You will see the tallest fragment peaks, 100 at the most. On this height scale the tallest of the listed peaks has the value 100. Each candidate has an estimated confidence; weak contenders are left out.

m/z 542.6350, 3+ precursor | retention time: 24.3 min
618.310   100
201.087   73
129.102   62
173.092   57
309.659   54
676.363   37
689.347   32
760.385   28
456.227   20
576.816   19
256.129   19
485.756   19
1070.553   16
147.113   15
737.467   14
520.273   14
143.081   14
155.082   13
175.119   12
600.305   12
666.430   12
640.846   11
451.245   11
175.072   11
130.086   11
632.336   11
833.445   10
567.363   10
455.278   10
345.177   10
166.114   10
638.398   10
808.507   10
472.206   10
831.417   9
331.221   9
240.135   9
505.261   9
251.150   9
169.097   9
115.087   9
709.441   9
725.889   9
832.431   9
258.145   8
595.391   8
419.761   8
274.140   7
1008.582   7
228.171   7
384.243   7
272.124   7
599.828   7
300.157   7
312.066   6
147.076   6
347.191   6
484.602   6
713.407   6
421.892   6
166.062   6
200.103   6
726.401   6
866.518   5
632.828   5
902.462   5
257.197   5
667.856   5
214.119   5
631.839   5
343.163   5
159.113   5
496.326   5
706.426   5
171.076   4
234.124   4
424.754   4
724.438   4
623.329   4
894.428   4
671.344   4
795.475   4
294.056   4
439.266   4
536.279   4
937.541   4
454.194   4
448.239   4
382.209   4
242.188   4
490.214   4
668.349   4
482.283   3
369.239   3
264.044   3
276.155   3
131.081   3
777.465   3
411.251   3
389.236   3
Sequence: RKSPGVAAAVAEDGGLK
Estimated probability: 0.65
Runners-up: RKSPGVAAVAAEDGGLK (prob. 0.05)
These differ by one swap of neighbours.
Measured neutral mass: 1624.883 Da
Marked peaks (first sequence): y1-H2O = 129.102, y1-NH3 = 130.086, y1 = 147.113, y3^2 = 159.113, AAA internal = 214.119, y2-H2O = 242.188, VAE internal = 300.157, y6^2 = 309.659, DGGL internal = 343.163, y7^2 = 345.177, y6 = 618.310, y7 = 689.347, y16-H2O^2 = 726.401

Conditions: Species listed for the study: Homo sapiens and Mus musculus. Digestion: trypsin. The spectra were recorded on Q Exactive.